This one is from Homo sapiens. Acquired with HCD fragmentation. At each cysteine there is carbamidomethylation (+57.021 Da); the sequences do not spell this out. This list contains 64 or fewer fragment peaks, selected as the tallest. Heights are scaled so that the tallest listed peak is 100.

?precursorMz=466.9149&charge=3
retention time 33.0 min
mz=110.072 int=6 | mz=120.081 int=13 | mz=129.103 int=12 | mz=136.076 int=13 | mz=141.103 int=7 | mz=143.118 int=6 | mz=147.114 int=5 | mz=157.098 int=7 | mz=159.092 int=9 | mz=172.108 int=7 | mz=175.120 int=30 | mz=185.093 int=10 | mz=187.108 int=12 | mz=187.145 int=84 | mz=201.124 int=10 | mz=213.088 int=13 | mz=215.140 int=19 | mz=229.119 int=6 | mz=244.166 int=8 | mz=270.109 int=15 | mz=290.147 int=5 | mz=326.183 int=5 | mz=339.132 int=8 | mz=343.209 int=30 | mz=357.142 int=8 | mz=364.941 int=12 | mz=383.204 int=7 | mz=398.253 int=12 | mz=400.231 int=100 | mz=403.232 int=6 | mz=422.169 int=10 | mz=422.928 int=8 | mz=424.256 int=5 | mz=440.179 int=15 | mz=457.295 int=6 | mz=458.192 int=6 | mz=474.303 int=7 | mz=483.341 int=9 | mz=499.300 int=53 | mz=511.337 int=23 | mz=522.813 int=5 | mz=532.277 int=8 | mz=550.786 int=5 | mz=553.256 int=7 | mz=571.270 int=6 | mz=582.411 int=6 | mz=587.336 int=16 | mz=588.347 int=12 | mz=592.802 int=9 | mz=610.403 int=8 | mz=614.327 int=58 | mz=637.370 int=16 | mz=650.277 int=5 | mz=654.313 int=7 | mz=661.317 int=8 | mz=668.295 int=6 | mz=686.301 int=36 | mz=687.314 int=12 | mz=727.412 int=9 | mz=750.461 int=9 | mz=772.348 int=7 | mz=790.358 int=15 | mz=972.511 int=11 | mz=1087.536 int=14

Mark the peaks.
VG-CO internal = 129.103, VG internal = 157.098, y(3)^2+ = 172.108, y(1) = 175.120, PD-CO internal = 185.093, a(2) = 187.145, LD-CO internal = 201.124, PD internal = 213.088, b(2) = 215.140, LD internal = 229.119, PDG internal = 270.109, y(3)-NH3 = 326.183, y(3) = 343.209, PDGS internal = 357.142, y(4)-NH3 = 383.204, y(4) = 400.231, PDGST internal = 458.192, y(5) = 499.300, b(6) = 571.270, y(12)^2+ = 592.802, y(6) = 614.327, b(7)-H2O = 654.313, y(7) = 727.412, y(10) = 972.511, y(11) = 1087.536

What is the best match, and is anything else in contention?
TLPDGSTLDVGPAR
Match probability: 0.99

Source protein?
Beta-centractin (ACTR1B, P42025), residues 242 to 255.

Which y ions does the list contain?
y1, y3, y4, y5, y6, y7, y10, y11 and y12.

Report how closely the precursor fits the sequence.
The calculated m/z equals 466.9123; accordingly, the error equals +5.6 ppm.

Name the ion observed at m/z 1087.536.
The identity of the m/z 1087.536 peak is y(11): the last 11 residues (DGSTLDVGPAR), charge 1+.